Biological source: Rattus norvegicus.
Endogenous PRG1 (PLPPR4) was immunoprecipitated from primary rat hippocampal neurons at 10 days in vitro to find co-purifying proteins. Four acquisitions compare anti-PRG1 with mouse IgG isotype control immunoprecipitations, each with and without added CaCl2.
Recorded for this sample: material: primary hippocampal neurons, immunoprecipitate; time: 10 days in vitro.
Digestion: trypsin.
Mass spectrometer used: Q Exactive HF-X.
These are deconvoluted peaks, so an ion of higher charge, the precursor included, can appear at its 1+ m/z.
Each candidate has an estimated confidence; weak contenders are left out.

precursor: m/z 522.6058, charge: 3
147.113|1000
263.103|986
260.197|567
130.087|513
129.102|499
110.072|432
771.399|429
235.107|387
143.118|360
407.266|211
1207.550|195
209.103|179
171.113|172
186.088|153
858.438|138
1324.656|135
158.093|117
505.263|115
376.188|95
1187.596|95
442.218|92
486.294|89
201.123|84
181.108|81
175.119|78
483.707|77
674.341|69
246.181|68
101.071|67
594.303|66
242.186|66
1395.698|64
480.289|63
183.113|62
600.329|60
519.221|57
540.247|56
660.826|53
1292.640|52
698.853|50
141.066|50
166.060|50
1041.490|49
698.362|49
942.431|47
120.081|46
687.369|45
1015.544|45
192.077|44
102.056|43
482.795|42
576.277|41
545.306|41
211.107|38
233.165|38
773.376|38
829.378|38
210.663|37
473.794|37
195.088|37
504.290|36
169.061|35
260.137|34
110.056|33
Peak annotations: immonium Q = 101.071, immonium E = 102.056, immonium H = 110.072, y1-H2O = 129.102, y1-NH3 = 130.087, a2 = 143.118, y1 = 147.113, b2 = 171.113, y2 = 246.181, y11(2+) = 594.303, b13(2+) = 660.826, y13(2+) = 698.362, y9 = 1015.544, y11 = 1187.596, b12 = 1207.550, y12 = 1324.656, y13 = 1395.698
Sequence: AVAHGDGEAQRDLVK (confident, 99%)
PTMs: none
Elemental formula: C65H108N22O23
Monoisotopic mass: 1564.7958 Da
Mass error: -0.1 ppm
Share of listed intensity explained: 42%
From protein: Fatty acid synthase (Fasn, P12785)
Protein positions: 2110-2124
Protein's organism: Rattus norvegicus
Stretches of unproven order: A1-V2, G5-D6, G7-D12